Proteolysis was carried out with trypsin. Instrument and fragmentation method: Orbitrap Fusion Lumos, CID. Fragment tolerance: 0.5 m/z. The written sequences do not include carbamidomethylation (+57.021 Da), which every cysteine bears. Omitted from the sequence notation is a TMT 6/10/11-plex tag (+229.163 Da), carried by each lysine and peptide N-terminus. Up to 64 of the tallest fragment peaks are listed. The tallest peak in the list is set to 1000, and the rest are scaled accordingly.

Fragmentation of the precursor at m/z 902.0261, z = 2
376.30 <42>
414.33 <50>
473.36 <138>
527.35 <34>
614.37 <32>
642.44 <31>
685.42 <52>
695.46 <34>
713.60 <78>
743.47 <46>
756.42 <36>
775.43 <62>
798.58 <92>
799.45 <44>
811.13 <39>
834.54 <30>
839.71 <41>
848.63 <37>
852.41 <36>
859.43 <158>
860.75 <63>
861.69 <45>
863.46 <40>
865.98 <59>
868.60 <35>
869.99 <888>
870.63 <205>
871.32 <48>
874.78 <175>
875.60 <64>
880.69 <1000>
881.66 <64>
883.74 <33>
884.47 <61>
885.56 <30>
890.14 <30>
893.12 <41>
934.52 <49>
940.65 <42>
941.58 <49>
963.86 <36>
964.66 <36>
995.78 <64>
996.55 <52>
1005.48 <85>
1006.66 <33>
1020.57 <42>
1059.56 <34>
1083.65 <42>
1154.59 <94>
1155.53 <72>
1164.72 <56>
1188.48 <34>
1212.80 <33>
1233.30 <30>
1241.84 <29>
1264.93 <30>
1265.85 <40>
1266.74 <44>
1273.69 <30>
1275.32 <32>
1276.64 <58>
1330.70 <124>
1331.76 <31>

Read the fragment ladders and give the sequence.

Precursor m/z 902.0261 at 2+ works out to 1802.038 Da neutral mass.

y ladder, read from the C-terminal end, beginning with water plus a proton (19.018):
y1 376.30: +357.28 = K(+229.16)
y2 473.36: +97.06 = P
y ion 863.46: +390.10 = unidentified residues
y ion 934.52: +71.06 = A
y ion 1005.48: +70.96 = A
y ion 1276.64: +271.16 = possibly D + R
Subtract the last y ion from the whole peptide (MH+): 526.40 = possibly C(+57.02) + H, after taking off the terminal +229.16

b series (read from the N-terminus; start 1.007, a proton):
b2 414.33: +413.32 = possibly A + L/I, or P + S, after taking off the terminal +229.16
b3 527.35: +113.02 = L/I
b4 614.37: +87.02 = S
b5 685.42: +71.05 = A
b6 798.58: +113.16 = L/I
b8 940.65: +142.07 = possibly A + A
b ion 1330.70: +390.05 = unidentified residues
Last b -> MH+ - H2O (whole peptide): 454.33 = possibly K(+229.16) + P

That gives (413.32 Da)LSALAA(390.05 Da)PK; these steps do not settle the rest. Read L as L or I.

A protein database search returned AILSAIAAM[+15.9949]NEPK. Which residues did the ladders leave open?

- [+229.1629]-AI: calculated 413.284, observed 413.32
- M[+15.9949]NE: calculated 390.121, observed 390.05
Total: 1802.038 Da calculated, 1802.038 Da from the precursor.

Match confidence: confident
Labelled peaks: 376.30 -> y1 +K, 473.36 -> y2 +P, 863.46 -> y5 +M[+15.9949]NE, 934.52 -> y6 +A, 1005.48 -> y7 +A, 1276.64 -> y10 +SAI, 414.33 -> b2 +AI, 527.35 -> b3 +L, 614.37 -> b4 +S, 685.42 -> b5 +A, 798.58 -> b6 +I, 940.65 -> b8 +AA, 1330.70 -> b11 +M[+15.9949]NE, 799.45 -> b6 isotope, 1006.66 -> y7 isotope, 1331.76 -> b11 isotope